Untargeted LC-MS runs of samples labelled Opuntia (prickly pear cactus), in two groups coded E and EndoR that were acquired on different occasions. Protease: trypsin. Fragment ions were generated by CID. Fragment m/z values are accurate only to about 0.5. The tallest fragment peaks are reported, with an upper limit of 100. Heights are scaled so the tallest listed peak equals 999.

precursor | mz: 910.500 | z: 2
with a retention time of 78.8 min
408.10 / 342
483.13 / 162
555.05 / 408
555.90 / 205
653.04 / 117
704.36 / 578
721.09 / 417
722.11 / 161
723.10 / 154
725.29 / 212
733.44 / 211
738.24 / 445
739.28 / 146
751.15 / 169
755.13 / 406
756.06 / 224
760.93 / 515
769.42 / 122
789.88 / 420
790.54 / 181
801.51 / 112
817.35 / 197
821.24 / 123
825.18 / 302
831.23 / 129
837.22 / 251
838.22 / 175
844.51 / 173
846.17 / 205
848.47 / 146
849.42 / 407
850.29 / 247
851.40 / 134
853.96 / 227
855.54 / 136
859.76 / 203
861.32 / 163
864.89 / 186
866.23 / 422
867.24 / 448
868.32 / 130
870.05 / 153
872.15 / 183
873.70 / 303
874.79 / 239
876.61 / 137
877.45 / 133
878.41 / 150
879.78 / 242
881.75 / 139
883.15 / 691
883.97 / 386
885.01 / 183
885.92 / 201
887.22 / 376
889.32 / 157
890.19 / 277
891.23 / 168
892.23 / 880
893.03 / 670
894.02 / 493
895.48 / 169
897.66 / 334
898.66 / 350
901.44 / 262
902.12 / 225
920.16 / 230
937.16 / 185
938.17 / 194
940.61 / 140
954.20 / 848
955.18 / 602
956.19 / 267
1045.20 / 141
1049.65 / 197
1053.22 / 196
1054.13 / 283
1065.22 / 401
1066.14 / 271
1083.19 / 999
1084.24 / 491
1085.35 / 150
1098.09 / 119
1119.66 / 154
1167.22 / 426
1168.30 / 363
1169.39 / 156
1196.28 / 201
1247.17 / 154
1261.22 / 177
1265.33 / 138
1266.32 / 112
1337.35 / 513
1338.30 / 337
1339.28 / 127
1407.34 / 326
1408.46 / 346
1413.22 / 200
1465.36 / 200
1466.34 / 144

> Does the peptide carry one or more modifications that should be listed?
None to report.

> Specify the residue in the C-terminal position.
K, lysine.

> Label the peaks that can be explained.
954.20 -> y9, 883.15 -> y8, 955.18 -> y9 isotope, 1337.35 -> y13, 1167.22 -> y11, 866.23 -> b9, 789.88 -> y15²⁺, 555.05 -> y5, 755.13 -> y7, 1065.22 -> b11, 883.97 -> y8 isotope, 1168.30 -> y11 isotope, 408.10 -> y4, 1338.30 -> y13 isotope, 825.18 -> y16²⁺, 1066.14 -> b11 isotope, 901.44 -> p-H2O²⁺, 756.06 -> y7 isotope, 1465.36 -> y14, 1053.22 -> y10, 937.16 -> y9-NH3 or b10, 483.13 -> b5, 1466.34 -> y14 isotope, 881.75 -> y17²⁺, 653.04 -> b7

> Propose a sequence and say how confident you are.
GLALQGLNVAQSLFSSSK, probability 0.99